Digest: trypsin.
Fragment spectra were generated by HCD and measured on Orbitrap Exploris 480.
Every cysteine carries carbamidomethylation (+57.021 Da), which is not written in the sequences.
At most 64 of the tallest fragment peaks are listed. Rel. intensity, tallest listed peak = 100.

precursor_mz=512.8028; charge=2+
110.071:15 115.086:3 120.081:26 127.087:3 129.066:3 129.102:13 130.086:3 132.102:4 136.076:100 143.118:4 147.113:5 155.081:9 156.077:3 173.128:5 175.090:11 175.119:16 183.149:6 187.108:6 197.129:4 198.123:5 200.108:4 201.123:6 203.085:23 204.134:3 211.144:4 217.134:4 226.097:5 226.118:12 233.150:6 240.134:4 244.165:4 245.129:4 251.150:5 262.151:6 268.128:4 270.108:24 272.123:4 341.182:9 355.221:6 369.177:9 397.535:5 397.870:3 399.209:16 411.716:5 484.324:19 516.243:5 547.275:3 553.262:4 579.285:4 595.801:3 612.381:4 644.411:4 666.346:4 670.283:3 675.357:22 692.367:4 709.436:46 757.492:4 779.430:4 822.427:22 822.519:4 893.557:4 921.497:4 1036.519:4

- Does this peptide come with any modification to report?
  Nope.

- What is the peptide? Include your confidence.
  #1 MALPQPVIR (99%)

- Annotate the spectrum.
  - y1, 175.119
- y4, 484.324
- y5, 612.381
- y6, 709.436
- y6^2+, 355.221
- y7, 822.519
- y8, 893.557
- b2, 203.085
- a2, 175.090

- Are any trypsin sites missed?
  None were missed.

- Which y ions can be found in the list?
  y1, y4, y5, y6, y7 and y8.

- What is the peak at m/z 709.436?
  Ion y6 is the peak at m/z 709.436: the last 6 residues (PQPVIR), charge 1+.

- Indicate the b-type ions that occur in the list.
  b2.